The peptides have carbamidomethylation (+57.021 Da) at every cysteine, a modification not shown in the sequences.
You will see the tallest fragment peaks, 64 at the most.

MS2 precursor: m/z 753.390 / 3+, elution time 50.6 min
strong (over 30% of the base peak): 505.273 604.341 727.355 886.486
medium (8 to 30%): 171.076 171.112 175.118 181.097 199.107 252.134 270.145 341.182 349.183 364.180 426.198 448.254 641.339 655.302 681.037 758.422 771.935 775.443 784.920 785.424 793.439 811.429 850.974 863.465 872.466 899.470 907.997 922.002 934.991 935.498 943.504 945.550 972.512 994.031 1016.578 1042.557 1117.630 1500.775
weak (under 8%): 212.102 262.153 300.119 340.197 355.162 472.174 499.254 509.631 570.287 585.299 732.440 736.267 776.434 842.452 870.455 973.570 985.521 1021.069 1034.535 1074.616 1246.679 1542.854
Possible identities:
* SSPTAAGTPNKETAGLK[Carbamyl]VGVSSR (90%)
Bonds covered: 17 of 22
From protein: Caldesmon (CALD1, Q05682)
Position in protein: 723-745
Stretches of unproven order: G7-T8, P9-K11, G15-L16
Marked peaks:
- 171.112: GL internal
- 175.118: y1
- 181.097: PT-H2O internal
- 199.107: PT internal
- 212.102: PN internal
- 252.134: PTA-H2O internal
- 262.153: y2
- 270.145: PTA internal
- 340.197: PNK internal
- 341.182: PTAA internal
- 349.183: y3
- 355.162: b4-H2O
- 426.198: b5-H2O
- 448.254: y4
- 499.254: PTAAGT internal
- 505.273: y5
- 570.287: PNKET internal
- 604.341: y6
- 655.302: b8-H2O
- 758.422: y7-NH3
- 775.443: y7
- 784.920: y15-NH3 2+
- 793.439: y15 2+
- 863.465: y17-H2O 2+
- 872.466: y17 2+
- 899.470: y18-NH3 2+
- 907.997: y18 2+
- 934.991: y19-NH3 2+
- 935.498: y19-NH3 2+ M+1
- 943.504: y19 2+
- 945.550: y9
- 985.521: y20-NH3 2+
- 994.031: y20 2+
- 1016.578: y10
- 1042.557: y21 2+
- 1117.630: y11
- 1246.679: y12

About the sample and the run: The sample originates from Homo sapiens. Sample details: material: saphenous vein tissue; clinical group: normal saphenous vein; extract: 4 M guanidine hydrochloride extract. How were the ions fragmented? By HCD.